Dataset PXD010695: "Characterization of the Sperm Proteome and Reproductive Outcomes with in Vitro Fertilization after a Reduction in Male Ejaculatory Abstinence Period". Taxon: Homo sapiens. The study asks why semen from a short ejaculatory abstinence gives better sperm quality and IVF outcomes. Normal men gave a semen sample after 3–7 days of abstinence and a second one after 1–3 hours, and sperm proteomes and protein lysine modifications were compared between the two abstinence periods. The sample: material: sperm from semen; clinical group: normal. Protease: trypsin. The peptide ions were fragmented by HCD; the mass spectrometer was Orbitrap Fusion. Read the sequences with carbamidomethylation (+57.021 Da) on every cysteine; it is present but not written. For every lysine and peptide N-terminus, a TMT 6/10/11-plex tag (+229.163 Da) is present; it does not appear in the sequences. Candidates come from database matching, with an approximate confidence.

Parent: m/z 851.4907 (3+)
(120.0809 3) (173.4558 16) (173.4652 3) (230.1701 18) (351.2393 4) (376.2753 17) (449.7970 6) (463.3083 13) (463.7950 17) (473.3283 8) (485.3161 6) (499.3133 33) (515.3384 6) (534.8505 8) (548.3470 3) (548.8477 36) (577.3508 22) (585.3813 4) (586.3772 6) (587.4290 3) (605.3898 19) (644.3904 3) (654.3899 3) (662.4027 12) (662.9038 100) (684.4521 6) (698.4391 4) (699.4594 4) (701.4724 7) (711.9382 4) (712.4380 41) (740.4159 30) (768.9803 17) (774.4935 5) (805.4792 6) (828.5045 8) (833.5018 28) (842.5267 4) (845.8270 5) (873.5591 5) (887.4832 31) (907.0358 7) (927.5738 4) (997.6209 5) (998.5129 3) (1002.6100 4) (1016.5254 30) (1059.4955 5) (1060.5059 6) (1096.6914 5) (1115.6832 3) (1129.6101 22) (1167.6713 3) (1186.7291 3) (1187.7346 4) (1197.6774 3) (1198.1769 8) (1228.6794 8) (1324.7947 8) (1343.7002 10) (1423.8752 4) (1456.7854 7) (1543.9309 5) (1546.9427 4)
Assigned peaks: y1 (376.2753); y2 (463.3083); y3 (577.3508); y4 (740.4159); y5 (887.4832); y6 (1016.5254); y7 (1129.6101); y8 (1228.6794); y9 (1343.7002); y10 (1456.7854); b1 (587.4290); b2 (701.4724); b2 2+ (351.2393); b4 2+ (463.7950); b5 (997.6209); b5 2+ (499.3133); b6 (1096.6914); b6 2+ (548.8477); b7 2+ (605.3898); b8 (1324.7947); b8 2+ (662.9038); b9 (1423.8752); b9 2+ (712.4380); b10 2+ (768.9803); b11 2+ (833.5018); b12 2+ (907.0358); y6-H2O (998.5129); b8-NH3 2+ (654.3899); parent-NH3 3+ (845.8270); immonium F (120.0809); cleaved tag (230.1701)
Hits:
1. KNPQAVLDVLEFYNSK - 0.90
Formula: C109[13C]12H193N24[15N]3O32
Error: -4.5 ppm
Explained intensity: 76%
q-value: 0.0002
Taxon: Homo sapiens
Neutral mass: 2551.450 Da
Order taken from the database: P3-Q4